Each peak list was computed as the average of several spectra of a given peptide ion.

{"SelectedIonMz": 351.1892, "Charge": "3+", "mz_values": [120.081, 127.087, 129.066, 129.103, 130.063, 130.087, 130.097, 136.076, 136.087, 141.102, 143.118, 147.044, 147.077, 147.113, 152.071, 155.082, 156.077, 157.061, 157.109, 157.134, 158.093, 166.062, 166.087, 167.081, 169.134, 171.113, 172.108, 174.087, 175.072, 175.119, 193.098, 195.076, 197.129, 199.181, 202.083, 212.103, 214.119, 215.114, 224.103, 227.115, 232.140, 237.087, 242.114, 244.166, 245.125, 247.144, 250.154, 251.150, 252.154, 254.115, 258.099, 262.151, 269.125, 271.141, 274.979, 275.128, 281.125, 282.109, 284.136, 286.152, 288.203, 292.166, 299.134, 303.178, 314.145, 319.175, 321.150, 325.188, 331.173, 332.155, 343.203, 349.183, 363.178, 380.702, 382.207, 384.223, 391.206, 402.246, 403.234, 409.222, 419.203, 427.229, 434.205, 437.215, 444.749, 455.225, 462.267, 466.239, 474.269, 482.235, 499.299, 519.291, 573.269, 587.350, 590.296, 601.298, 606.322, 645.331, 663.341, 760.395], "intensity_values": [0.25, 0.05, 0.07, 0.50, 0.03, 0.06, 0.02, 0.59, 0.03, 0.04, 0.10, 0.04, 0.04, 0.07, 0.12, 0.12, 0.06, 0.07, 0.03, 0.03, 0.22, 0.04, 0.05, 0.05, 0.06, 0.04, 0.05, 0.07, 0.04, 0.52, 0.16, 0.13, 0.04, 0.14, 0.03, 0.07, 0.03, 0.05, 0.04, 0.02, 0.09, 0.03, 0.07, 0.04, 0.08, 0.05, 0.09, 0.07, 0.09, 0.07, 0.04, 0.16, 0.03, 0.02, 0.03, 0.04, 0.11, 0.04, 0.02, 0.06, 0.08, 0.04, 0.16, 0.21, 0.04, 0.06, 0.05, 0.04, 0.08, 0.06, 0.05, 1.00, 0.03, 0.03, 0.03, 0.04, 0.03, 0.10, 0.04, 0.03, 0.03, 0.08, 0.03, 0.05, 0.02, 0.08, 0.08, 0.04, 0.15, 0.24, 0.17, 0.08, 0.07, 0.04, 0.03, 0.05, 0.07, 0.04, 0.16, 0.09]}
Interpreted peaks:
* 175.119 = y1 +R
* 262.151 = y2 +S
* 349.183 = y3 +S
* 462.267 = y4 +I
* 519.291 = y5 +G
* 606.322 = y6 +S
* 663.341 = y7 +G
* 760.395 = y8 +P
* 380.702 = y8^2
* 444.749 = y9^2 +K
* 292.166 = b2 +YK
* 590.296 = b6
* 157.109 = y1-H2O
* 158.093 = y1-NH3
* 245.125 = y2-NH3
* 331.173 = y3-H2O
* 332.155 = y3-NH3
* 645.331 = y7-H2O
* 573.269 = b6-NH3
* 202.083 = int(GSG)
* 224.103 = int(PGS-H2O)
* 242.114 = int(PGS)
* 299.134 = int(PGSG)
* 136.076 = imm(Y)
Potential peptides: {"YKPGSGISSR": "confident"}
Modifications: none
Theoretical neutral mass: 1050.5458 Da
Cleavages seen: 9 of 9
Protein match: Signal transduction histidine-protein kinase BarA (barA, P0AEC5)
Stretches of unproven order: none

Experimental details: Species: Escherichia coli. The fragmentation method was HCD.